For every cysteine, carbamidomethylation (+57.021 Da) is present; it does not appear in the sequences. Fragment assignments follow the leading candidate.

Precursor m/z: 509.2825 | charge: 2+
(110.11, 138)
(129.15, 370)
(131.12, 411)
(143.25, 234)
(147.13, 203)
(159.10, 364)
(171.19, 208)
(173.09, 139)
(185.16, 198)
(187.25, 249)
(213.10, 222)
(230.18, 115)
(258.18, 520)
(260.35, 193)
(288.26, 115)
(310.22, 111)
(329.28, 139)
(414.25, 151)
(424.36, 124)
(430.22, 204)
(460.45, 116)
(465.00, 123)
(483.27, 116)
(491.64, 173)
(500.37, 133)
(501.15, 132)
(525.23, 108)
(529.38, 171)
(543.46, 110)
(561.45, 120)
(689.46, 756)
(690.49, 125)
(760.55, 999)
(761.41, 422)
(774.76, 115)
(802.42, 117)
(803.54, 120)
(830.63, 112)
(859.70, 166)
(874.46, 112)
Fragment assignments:
y(8) 760.55
y(7) 689.46
b(3) 258.18
y(8)+i 761.41
a(2) 131.12
y(1)-H2O 129.15
b(2) 159.10
y(1) 147.13
y(2) 260.35
y(9) 859.70
b(4) 329.28
precursor-H2O²⁺ 500.37
y(7)+i 690.49
y(5) 561.45
y(4) 460.45
a(3) 230.18
y(5)-H2O 543.46
Interpretation: SAVAGATAEIK
Conf.: near certain
PTMs: none
Share of listed intensity explained: 60%
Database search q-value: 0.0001
From protein: Protein DR_1172 (DR_1172, Q9RV58)
Location: 88-98
Taxon: Deinococcus radiodurans
Observed mass: 1016.550 Da

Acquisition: Species of origin: Deinococcus radiodurans R1 = ATCC 13939 = DSM 20539. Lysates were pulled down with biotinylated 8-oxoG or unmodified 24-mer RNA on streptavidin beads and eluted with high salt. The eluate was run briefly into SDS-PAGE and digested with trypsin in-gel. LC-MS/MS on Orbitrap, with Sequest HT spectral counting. Recorded for this sample: strain: R1 (ATCC 13939); material: whole-cell lysate; genotype: wild type; treatment: 8-oxoG-modified RNA bait; medium: TGY; time: harvested at OD600 0.8; extract: RNA affinity pull-down eluate. The peptides result from digestion with trypsin. The experiment used HCD for fragmentation. The fragment scans are low resolution (about ±0.5 m/z).